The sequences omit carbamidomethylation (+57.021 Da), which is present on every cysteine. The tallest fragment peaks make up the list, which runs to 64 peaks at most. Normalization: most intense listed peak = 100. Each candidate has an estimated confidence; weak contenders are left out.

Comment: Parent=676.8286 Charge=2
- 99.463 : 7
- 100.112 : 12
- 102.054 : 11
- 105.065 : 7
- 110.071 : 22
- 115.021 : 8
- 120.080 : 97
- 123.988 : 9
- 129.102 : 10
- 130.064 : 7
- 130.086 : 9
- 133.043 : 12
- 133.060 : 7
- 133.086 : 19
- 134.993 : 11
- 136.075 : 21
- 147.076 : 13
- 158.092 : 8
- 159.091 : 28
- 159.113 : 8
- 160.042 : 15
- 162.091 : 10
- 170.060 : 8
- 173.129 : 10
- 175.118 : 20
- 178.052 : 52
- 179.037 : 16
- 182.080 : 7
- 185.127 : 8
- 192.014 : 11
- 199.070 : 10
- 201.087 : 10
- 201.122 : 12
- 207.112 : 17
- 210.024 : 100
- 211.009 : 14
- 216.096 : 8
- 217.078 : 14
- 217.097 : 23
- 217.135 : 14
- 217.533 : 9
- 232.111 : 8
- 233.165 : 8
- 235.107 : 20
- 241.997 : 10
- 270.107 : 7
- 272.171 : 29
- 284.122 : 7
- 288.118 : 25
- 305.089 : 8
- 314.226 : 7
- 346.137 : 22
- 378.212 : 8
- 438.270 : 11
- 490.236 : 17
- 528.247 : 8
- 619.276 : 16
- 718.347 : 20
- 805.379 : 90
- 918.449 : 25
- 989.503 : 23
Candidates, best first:
* FSEAISVEWER (confidence 0.99)
PTMs: none; Chemical formula: C61H89N15O20; Calculated mass: 1351.6408 Da; Intensity explained: 43%; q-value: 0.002; Stretches of unproven order: F1-S2, W9-E10
Identified fragments: imm. E (102.054), imm. F (120.080), y1-NH3 (158.092), imm. W (159.091), y1 (175.118), a2 (207.112), b2-H2O (217.097), b2 (235.107), internal-SEA-H2O (270.107), internal-SEA (288.118), b3-H2O (346.137), y3 (490.236), y4 (619.276), y5 (718.347), y6 (805.379), y7 (918.449), y8 (989.503)

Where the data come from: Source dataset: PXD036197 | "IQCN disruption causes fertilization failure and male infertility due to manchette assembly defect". Species sampled: Mus musculus. The study examines how loss of the IQ-motif protein IQCN causes sperm head defects and fertilization failure. Calmodulin was immunoprecipitated from testes of wild-type and Iqcn knockout mice (two per group) and co-precipitated proteins were quantified label-free by LC-MS to find calmodulin-binding proteins altered by IQCN loss. Sample conditions: strain: C57BL/6J; material: testis; time: 8 weeks of age; extract: calmodulin immunoprecipitation eluate. The enzyme used for digestion was trypsin. The experiment used Q Exactive HF as its mass spectrometer. The software merged each recognised isotope cluster into one peak at charge 1.